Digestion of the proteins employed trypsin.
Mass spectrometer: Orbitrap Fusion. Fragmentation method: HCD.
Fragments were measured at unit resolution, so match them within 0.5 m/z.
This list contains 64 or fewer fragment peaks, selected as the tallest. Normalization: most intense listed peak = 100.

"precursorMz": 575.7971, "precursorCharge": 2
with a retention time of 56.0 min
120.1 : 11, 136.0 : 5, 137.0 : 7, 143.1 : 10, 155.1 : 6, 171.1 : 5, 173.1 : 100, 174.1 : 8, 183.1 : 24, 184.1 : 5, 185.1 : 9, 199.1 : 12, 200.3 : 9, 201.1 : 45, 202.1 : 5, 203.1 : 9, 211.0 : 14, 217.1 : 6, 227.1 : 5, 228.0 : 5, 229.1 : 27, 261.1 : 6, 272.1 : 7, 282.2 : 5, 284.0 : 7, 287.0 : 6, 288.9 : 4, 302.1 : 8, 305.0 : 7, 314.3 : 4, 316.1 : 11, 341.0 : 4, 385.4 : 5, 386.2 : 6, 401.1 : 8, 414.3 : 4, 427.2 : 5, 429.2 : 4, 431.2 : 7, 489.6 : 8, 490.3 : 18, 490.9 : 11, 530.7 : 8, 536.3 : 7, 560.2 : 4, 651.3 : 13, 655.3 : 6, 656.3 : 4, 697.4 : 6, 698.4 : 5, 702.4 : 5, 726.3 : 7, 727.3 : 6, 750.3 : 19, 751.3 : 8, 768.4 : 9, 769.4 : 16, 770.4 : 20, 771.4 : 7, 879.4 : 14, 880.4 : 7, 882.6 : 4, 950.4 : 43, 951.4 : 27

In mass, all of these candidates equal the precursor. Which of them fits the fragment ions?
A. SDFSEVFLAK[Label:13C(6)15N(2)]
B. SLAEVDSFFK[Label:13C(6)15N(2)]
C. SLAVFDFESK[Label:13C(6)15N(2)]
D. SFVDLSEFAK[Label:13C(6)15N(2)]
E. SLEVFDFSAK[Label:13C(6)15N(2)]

Selected: B, SLAEVDSFFK[Label:13C(6)15N(2)]. Tally of matched b and y ions: 3 for A, 11 for B, 5 for C, 2 for D and 4 for E.

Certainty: 0.99
Fragment ions:
- a2, 173.1
- b2, 201.1
- y8, 950.4
- y8 isotope, 951.4
- b2-H2O, 183.1
- y6, 750.3
- y7, 879.4
- y5, 651.3
- immonium F, 120.1
- y6 isotope, 751.3
- b4, 401.1
- y2, 302.1
- b3, 272.1
- y1-H2O, 137.0
- y7 isotope, 880.4
- y4, 536.3
- y1, 155.1
- b7, 702.4